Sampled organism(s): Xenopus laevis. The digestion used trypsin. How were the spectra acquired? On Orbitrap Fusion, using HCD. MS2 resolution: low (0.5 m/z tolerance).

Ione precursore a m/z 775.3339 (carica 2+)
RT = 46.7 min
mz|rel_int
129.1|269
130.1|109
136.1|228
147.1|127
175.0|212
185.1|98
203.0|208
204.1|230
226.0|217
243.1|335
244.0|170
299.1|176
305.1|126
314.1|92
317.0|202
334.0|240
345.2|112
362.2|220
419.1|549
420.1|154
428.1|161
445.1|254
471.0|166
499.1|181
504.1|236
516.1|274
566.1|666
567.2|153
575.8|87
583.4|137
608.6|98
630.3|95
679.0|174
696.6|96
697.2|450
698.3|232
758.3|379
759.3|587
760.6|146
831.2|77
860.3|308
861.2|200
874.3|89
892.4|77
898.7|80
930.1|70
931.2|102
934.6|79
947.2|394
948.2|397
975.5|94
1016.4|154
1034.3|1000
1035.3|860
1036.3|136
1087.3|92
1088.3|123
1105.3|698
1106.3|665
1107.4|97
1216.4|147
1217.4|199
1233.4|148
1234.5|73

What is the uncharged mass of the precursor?
1548.653 Da, calculated as (m/z − 1.00728) × 2.

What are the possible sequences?
1) DSNQASSYMFGGTGK (prob. 99%)

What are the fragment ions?
129.1: y1-H2O; 136.1: imm(Y); 147.1: y1; 175.0: a2; 203.0: b2; 204.1: y2; 299.1: b3-H2O; 305.1: y3; 317.0: b3; 362.2: y4; 419.1: y5; 420.1: y5 isotope; 428.1: b4-NH3; 445.1: b4; 499.1: b5-NH3; 516.1: b5; 566.1: y6; 567.2: y6 isotope; 697.2: y7; 698.3: y7 isotope; 860.3: y8; 861.2: y8 isotope; 947.2: y9; 1016.4: y10-H2O; 1034.3: y10; 1105.3: y11; 1216.4: y12-NH3; 1217.4: a12; 1233.4: y12; 1234.5: y12 isotope

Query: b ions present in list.
b2, b3, b4 and b5.

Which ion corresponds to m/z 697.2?
Peak at m/z 697.2, assigned y7: the last 7 residues (MFGGTGK), charge 1+.

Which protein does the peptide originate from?
Nuclear pore complex protein Nup214 (nup214.L, Q9PVZ2), residues 1258 to 1272; it is shared, with other genes numbering 1.